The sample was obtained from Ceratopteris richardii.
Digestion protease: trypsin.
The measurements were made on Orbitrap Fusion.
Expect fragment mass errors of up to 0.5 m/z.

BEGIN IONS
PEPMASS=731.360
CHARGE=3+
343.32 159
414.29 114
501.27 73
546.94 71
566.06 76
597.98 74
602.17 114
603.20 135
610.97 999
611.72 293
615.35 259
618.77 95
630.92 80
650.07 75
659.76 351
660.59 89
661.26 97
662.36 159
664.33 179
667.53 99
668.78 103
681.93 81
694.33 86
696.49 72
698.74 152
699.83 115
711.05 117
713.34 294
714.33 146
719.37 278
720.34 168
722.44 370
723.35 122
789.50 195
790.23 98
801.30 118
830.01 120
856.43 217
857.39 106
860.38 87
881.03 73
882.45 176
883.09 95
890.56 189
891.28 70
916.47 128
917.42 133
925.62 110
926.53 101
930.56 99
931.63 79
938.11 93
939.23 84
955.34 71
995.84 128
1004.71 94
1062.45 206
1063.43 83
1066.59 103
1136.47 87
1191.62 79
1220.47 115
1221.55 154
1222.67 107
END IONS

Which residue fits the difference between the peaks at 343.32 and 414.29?
The gap comes to 70.97. The residue that fits is alanine (A), residue mass 71.04.

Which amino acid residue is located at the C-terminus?
Arginine, symbol R.

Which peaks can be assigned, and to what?
y3 +PAR = 343.32 | y4 +A = 414.29 | y5 +S = 501.27 | y6 +N = 615.35 | y8 +QI = 856.43 | y9 +V = 955.34 | y17(2+) = 882.45 | y19(2+) +MI = 1004.71 | b11 = 1136.47 | b13(2+) +TV = 668.78 | b15(2+) +QI = 789.50 | b18(2+) +NSA = 925.62 | b13-H2O(2+) = 659.76 | b17-H2O(2+) = 881.03 | y8 M+1 = 857.39

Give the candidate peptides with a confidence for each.
- AIMISDAM[+15.9949]ETGTVQINSAPAR | 0.90
- AIM[+15.9949]ISDAMETGTVQINSAPAR | 0.05

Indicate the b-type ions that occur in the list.
b11, b13, b15 and b18.

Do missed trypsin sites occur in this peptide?
There are none.